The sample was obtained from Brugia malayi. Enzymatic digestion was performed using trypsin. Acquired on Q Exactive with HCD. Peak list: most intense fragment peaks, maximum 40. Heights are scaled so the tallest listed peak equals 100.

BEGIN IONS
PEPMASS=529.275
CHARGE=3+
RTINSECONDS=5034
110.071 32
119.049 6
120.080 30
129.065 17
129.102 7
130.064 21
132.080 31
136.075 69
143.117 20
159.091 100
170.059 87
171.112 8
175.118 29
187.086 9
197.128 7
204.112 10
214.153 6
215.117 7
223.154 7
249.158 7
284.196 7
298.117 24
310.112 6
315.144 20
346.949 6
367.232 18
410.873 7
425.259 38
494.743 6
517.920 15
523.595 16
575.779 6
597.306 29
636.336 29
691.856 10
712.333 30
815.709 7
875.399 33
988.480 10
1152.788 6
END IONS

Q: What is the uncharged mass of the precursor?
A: 1584.803 Da, where the mass equals 3 times (m/z − 1.00728).

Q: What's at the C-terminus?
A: Arginine, symbol R.

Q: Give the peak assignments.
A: y1 +R 175.118; y3 +HI 425.259; y5 +GD 597.306; y6 +D 712.333; y7 +Y 875.399; y8 +L 988.480; y8^2 494.743; y11^2 +IGI 636.336; b2 +WQ 315.144; y12-NH3^2 691.856; b2-NH3 298.117; precursor-NH3^3 523.595; internal IG-CO 143.117; internal IG 171.112; internal IGI 284.196; internal GDH 310.112; immonium H 110.071; immonium Y 136.075; immonium W 159.091

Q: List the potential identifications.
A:
  WQIGILYDGDHIR [99%]

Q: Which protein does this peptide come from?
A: BMA-FLN-2, isoform a (bma-fln-2, A0A0H5S7S3), residues 77 to 89.